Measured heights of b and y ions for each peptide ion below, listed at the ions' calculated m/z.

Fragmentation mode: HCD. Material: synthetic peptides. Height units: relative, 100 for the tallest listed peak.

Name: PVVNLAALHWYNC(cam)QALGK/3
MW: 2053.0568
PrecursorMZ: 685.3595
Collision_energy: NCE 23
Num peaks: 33
147.113 2 y1
197.128 43 b2
204.134 8 y2
296.197 15 b3
317.218 3 y3
388.255 2 y4
410.240 5 b4
458.274 18 b9++
523.324 7 b5
551.314 9 b10++
570.269 5 y9++
594.361 2 b6
632.846 3 b11++
638.798 9 y10++
665.398 3 b7
689.867 3 b12++
695.340 3 y11++
730.859 9 y12++
766.377 28 y13++
778.482 2 b8
790.388 6 y7
822.919 12 y14++
833.912 2 b14++
869.430 5 b15++
879.941 38 y15++
915.541 4 b9
925.972 2 b16++
929.475 100 y16++
953.451 10 y8
954.483 4 b17++
979.009 13 y17++
1139.530 8 y9
1276.589 2 y10

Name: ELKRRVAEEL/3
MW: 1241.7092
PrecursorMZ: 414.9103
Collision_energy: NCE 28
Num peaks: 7
132.102 34 y1
243.134 11 b2
342.219 1 b5++
427.272 5 b7++
491.793 49 b8++
500.799 4 y8++
556.315 100 b9++

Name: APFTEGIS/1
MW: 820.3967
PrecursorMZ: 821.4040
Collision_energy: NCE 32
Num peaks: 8
169.097 93 b2
316.166 81 b3
417.213 84 b4
506.246 19 y5
546.256 43 b5
603.277 100 b6
716.361 52 b7
750.367 20 y7

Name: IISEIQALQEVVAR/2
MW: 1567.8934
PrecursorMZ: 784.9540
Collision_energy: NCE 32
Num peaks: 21
175.119 12 y1
227.175 49 b2
246.156 16 y2
314.207 15 b3
345.224 19 y3
443.250 41 b4
444.293 15 y4
507.291 2 y9++
556.334 6 b5
563.833 3 y10++
573.336 20 y5
701.394 44 y6
755.430 7 b7
814.478 52 y7
868.514 3 b8
885.515 80 y8
1013.574 100 y9
1126.658 38 y10
1255.700 14 y11
1342.733 81 y12
1455.817 3 y13

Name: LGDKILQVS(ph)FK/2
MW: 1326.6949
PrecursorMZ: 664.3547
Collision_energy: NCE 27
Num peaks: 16
147.113 44 y1
171.113 9 b2
286.140 19 b3
294.181 49 y2
414.235 82 b4
461.180 57 y3
521.788 17 y8++
527.319 100 b5
560.248 23 y4
579.302 15 y9++
640.403 88 b6
688.307 9 y5
768.461 62 b7
801.391 98 y6
867.530 55 b8
914.475 57 y7

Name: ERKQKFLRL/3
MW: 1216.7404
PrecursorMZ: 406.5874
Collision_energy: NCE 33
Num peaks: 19
132.102 11 y1
271.656 3 b4++
274.681 2 y4++
286.151 10 b2
288.203 25 y2
335.703 9 b5++
338.729 3 y5++
401.287 49 y3
409.238 5 b6++
414.246 23 b3
465.780 2 b7++
466.806 1 y7++
542.305 16 b4
543.830 2 b8++
544.856 2 y8++
548.355 100 y4
670.399 5 b5
676.450 23 y5
804.509 2 y6

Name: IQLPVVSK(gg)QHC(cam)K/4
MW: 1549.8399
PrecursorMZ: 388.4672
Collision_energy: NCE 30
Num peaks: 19
147.113 14 y1
242.150 72 b2
307.143 34 y2
334.171 2 y7+++
355.234 60 b3
367.194 29 y8+++
399.545 6 y9+++
407.703 18 y5++
444.202 20 y3
451.219 100 y6++
452.287 19 b4
500.753 71 y7++
550.287 8 y8++
551.355 12 b5
572.261 16 y4
598.814 12 y9++
814.399 11 y5
901.431 23 y6
1000.499 4 y7

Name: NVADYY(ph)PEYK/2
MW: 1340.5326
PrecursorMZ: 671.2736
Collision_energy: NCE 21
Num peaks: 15
147.113 3 y1
214.119 52 b2
285.156 14 b3
310.176 2 y2
400.183 6 b4
529.199 1 y7++
536.271 9 y4
563.246 2 b5
564.718 8 y8++
614.252 5 y9++
779.301 9 y5
806.276 3 b6
942.365 15 y6
1057.391 33 y7
1128.429 100 y8